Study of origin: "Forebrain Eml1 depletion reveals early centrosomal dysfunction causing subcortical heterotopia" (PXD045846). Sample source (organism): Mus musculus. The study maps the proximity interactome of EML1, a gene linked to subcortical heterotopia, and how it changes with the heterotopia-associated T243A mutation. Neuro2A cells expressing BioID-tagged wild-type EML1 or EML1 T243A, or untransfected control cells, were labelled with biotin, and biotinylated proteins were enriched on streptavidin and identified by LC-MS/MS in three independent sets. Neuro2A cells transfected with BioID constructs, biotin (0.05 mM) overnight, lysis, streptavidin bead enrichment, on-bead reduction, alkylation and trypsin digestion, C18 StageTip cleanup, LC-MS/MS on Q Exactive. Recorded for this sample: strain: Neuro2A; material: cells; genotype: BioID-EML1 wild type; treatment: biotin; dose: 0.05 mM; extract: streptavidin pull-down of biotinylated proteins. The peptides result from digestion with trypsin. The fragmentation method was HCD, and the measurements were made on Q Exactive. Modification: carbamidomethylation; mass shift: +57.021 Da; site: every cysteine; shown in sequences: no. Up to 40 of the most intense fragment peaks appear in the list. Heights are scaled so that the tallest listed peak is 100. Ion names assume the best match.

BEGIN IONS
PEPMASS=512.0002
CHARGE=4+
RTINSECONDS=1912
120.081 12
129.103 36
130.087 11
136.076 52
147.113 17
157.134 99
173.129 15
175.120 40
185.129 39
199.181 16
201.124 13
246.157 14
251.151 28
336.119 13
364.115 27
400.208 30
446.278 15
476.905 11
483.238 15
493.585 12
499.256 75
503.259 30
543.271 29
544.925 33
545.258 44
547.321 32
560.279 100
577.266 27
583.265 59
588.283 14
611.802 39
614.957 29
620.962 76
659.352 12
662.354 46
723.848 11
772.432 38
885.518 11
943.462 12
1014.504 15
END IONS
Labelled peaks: [(175.120, "y1 +R"), (446.278, "y4 +ALS"), (547.321, "y5 +T"), (662.354, "y6 +D"), (400.208, "y7^2 +H"), (943.462, "y9 +GS"), (1014.504, "y10 +A"), (543.271, "y11^2 +A"), (611.802, "y12^2 +H"), (723.848, "y14^2 +SH"), (544.925, "y16^3 +GE"), (583.265, "y17^3 +D"), (620.962, "y18^3 +L"), (185.129, "b2 +AL"), (157.134, "a2"), (173.129, "int LS-28"), (201.124, "int LS"), (545.258, "y16^3 iso1")]
Top candidate: ALLDGESHHAAGSHDTALSR - confident
Modified residues: none
Elemental formula: C84H133N29O31
Monoisotopic mass: 2043.9722 Da
Explained intensity: 52%
Bonds covered: 13 of 19
Species: Mus musculus
Precursor neutral mass: 2043.972 Da